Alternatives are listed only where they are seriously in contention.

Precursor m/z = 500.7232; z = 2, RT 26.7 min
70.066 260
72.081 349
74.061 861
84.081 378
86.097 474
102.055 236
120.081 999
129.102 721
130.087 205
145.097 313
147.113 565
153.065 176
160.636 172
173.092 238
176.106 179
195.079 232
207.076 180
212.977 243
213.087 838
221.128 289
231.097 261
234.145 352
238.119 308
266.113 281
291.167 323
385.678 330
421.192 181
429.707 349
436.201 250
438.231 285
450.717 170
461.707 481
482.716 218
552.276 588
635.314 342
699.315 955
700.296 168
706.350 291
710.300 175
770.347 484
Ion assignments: 74.06: T immonium | 84.08: K-NH3 immonium | 102.06: a1 | 120.08: F immonium | 129.10: y1-H2O | 130.09: y1-NH3 | 145.10: internal TA-CO | 147.11: y1 | 173.09: internal TA | 213.09: b2-H2O | 231.10: b2 | 234.15: y2 | 291.17: y3 | 385.68: y7++ | 436.20: y8++ | 438.23: y4 | 552.28: y5 | 635.31: y6-CH4SO | 699.32: y6 | 706.35: y7-CH4SO | 770.35: y7
Candidates:
1. (ac)-STAM(ox)NFGSK (almost certain, 99%)
PTMs: acetylation on the N-terminus and oxidation on M4
Theoretical neutral mass: 999.4331 Da
Precursor mass error: -1.3 ppm
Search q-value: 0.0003
Protein: Cytochrome c oxidase assembly protein COX19 (COX19, A8E4L1)
Protein positions: 2-10
Species: Bos taurus
Measured neutral mass: 999.432 Da
Stretches of unproven order: none

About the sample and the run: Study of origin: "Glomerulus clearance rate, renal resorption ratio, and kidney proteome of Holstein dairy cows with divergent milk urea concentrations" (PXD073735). Biological source: Bos taurus. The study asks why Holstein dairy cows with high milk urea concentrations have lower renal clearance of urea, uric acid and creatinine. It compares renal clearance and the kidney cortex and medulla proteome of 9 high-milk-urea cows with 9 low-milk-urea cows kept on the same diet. Sample details: strain: German Holstein; material: kidney cortex and medulla; medium: total mixed ration, 15% crude protein. Digestion enzyme: trypsin. Data acquired on Q Exactive HF.